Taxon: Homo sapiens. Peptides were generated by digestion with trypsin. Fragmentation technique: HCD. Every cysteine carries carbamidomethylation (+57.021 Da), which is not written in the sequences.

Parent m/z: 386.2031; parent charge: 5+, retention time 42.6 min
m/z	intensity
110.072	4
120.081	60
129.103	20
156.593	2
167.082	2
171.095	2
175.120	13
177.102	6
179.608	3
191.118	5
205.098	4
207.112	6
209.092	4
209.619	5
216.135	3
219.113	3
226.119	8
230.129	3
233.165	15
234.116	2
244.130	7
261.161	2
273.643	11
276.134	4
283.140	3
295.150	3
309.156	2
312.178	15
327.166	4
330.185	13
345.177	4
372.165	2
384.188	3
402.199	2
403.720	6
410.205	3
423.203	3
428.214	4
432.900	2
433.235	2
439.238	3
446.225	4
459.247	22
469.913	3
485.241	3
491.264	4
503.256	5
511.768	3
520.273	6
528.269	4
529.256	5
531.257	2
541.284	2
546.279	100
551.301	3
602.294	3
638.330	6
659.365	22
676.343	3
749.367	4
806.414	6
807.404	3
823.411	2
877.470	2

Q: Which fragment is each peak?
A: 546.28 y(4); 120.08 Imm-F; 459.25 y(3); 659.37 y(5); 312.18 y(2); 233.17 internal FI-28; 175.12 y(1); 330.19 y(5)^2+; 273.64 y(4)^2+; 226.12 b(2)-18; 244.13 b(2); 403.72 y(6)^2+; 177.10 internal GF-28; 191.12 internal FA-28; 529.26 y(4)-17; 345.18 b(3); 276.13 internal GFA; 110.07 Imm-H; 428.21 b(4)-18; 327.17 b(3)-18; 528.27 y(4)-18; 205.10 internal GF; 446.23 b(4); 295.15 y(2)-17; 439.24 y(7)^2+; 219.11 internal FA; 230.13 y(3)^2+; 216.14 a(2); 485.24 b(5)-18; 423.20 internal GFAF; 877.47 y(7); 541.28 y(9)^2+; 261.16 internal FI; 372.17 internal SFH; 433.24 y(11)^3+ M+1; 156.59 y(2)^2+; 432.90 y(11)^3+

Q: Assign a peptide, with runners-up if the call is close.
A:
  DKTTGQSKGFAFISFHR: confident, 99%

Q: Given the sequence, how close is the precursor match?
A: The theoretical m/z is 386.2022, which gives an error of +2.2 ppm.

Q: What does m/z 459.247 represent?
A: m/z: 459.247 | Ion: y(3) | Description: the last 3 residues (FHR), charge 1+

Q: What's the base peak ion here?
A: The peak at m/z 546.279 belongs to y(4), i.e. the last 4 residues (SFHR), charge 1+.